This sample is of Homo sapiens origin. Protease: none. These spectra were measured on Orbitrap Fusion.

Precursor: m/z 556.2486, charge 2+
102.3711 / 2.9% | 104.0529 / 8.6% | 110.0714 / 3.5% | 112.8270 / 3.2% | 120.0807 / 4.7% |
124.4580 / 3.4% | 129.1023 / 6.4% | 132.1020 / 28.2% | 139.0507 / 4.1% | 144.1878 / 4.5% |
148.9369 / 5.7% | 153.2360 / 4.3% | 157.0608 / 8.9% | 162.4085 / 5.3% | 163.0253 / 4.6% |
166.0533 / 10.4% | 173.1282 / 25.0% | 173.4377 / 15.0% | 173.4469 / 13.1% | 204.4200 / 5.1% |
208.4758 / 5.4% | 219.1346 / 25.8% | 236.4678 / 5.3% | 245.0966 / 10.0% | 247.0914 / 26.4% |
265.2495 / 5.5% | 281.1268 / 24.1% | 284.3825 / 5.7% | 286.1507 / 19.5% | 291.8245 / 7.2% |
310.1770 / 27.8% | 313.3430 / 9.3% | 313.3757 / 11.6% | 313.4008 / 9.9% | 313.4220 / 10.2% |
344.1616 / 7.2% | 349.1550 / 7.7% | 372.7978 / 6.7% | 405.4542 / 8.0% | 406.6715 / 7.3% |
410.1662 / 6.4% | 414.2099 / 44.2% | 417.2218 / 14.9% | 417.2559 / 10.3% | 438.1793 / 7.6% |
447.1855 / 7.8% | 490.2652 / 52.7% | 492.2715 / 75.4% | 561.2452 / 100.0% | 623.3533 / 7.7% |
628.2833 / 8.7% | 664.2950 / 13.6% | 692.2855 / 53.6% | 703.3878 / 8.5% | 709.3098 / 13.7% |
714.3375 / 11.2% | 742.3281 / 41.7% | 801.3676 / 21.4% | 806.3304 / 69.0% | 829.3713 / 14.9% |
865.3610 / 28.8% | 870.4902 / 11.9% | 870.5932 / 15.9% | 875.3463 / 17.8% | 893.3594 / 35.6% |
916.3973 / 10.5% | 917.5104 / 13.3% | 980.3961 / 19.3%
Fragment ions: imm M (104.0529), y1 (132.1020), y2 (219.1346), b4 2+ (281.1268), b2 (286.1507), b3 (414.2099), b7-H2O 2+ (438.1793), b7 2+ (447.1855), b4 (561.2452), b5-CH4SO (628.2833), a5 (664.2950), b5 (692.2855), b6-CH4SO (742.3281), b6 (806.3304), a7 (865.3610), b7-H2O (875.3463), b7 (893.3594), b8-CH4SO (916.3973), b8 (980.3961)
Peptide call: REQM[Oxidation]MNSSI
Probability correct: 0.99
Next best: none
Molecular formula: C42H74N14O17S2 | Explained intensity: 49% | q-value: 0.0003